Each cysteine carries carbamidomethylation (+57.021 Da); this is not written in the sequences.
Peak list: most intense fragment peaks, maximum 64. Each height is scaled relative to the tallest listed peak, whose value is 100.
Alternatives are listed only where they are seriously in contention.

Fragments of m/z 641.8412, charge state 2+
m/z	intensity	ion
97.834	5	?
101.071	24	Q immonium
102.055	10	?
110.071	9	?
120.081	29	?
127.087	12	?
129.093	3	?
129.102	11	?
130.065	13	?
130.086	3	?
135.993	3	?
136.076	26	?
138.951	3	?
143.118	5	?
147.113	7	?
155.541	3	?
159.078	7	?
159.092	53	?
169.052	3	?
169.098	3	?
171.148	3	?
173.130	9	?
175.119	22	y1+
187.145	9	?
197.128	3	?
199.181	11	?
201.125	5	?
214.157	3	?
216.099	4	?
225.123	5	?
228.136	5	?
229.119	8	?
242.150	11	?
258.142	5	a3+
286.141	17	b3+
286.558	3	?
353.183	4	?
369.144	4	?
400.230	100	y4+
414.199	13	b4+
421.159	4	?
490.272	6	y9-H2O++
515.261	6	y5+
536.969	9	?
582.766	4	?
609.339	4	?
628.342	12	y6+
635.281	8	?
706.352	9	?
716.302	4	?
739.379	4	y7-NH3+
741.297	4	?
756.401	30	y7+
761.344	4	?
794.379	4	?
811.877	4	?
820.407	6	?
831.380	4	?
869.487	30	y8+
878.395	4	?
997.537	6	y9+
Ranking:
1) DGLQLQLDPGAR - firm, 99%
Formula: C54H91N17O19; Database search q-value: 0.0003; Species: Pseudomonas aeruginosa; Neutral mass: 1281.668 Da; Residues whose order the peaks leave open: D1-L3, P9-A11

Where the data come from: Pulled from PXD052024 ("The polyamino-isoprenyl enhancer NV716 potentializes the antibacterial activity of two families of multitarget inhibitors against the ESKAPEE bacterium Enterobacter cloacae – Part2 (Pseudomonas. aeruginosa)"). Sample: Pseudomonas aeruginosa BWHPSA046. Sample details: strain: PAO1; material: total cell lysate; extract: streptavidin enrichment of desthiobiotin-clicked proteins. The peptides come from proteins digested with trypsin. The peptides were measured on Q Exactive Plus. Multiply charged fragments may be listed at their singly charged m/z, since the data were charge-deconvoluted.